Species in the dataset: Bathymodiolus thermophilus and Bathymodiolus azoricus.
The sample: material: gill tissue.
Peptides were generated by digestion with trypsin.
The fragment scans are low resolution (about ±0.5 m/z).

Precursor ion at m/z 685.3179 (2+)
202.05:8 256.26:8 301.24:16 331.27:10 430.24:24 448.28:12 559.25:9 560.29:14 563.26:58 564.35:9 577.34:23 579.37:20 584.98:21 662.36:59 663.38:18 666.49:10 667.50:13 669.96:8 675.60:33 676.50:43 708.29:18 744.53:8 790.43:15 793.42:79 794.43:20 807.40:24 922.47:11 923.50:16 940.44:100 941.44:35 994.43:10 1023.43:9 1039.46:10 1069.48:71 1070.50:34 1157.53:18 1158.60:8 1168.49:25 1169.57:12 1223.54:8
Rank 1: SNVEFMVDTEAK (prob. 99%)
Modified residues: none | Elemental formula: C58H92N14O22S | Calculated mass: 1368.6231 Da | Intensity explained: 84% | Cleavages seen: 9 of 11 | Order taken from the database: S1-N2, E10-A11
Explained peaks: 202.05 b2; 301.24 b3; 430.24 b4; 448.28 y4; 559.25 b5-H2O; 560.29 b5-NH3; 563.26 y5; 564.35 y5 isotope; 577.34 b5; 584.98 y10++; 662.36 y6; 663.38 y6 isotope; 676.50 parent-H2O++; 708.29 b6; 790.43 b7-NH3; 793.42 y7; 794.43 y7 isotope; 807.40 b7; 922.47 b8 or y8-H2O; 923.50 y8-NH3; 940.44 y8; 941.44 y8 isotope; 1023.43 b9; 1069.48 y9; 1070.50 y9 isotope; 1168.49 y10; 1169.57 y10 isotope; 1223.54 b11